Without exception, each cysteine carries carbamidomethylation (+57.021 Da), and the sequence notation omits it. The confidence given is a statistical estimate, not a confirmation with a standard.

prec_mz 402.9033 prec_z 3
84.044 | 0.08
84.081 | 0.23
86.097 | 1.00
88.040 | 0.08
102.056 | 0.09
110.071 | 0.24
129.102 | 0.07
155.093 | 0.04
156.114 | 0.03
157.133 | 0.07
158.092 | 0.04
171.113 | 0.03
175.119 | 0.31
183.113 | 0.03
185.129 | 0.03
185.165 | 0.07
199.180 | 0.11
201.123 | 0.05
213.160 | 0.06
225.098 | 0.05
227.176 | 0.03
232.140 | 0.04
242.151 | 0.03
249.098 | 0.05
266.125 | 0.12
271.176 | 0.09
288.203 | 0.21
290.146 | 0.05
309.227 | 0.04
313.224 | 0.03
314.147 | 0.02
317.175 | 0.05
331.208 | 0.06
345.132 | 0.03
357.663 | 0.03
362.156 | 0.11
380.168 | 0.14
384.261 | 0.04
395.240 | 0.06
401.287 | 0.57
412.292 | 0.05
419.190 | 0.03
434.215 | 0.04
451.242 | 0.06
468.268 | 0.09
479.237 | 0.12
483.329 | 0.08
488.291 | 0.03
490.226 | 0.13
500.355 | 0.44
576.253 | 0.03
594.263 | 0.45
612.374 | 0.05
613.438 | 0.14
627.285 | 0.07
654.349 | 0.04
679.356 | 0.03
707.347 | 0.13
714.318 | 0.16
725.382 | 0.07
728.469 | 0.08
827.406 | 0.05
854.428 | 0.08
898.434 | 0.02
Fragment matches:
- 84.044: immonium Q-NH3
- 86.097: immonium L/I
- 88.040: immonium D
- 110.071: immonium H
- 158.092: y1-NH3
- 175.119: y1
- 185.165: IV-CO internal
- 213.160: IV internal
- 249.098: b2-NH3
- 266.125: b2
- 271.176: y2-NH3
- 288.203: y2
- 362.156: b3-H2O
- 380.168: b3
- 384.261: y3-NH3
- 401.287: y3
- 451.242: a4
- 479.237: b4
- 483.329: y4-NH3
- 500.355: y4
- 576.253: b5-H2O
- 594.263: b5
- 613.438: y5
- 679.356: a6
- 707.347: b6
- 728.469: y6
Leading candidate: HQNVDIVIIR, 99%
Elemental formula: C53H91N17O15; Mass error: +0.0 ppm; Bonds covered: 8 of 9; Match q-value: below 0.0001; Measured neutral mass: 1205.688 Da; Stretches of unproven order: H1-Q2
Likely interfering peptide: ILQEAWHVGR [z=3] - b2 227.176, y2 232.140, y3 331.208, y4 468.268, y5 654.349, y6 725.382, y7 854.428

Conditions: Sample source (organism): Schistosoma mansoni. The sample: material: esophageal fragment; time: adult, 45 days after mouse infection. The protein sample was treated with trypsin for digestion.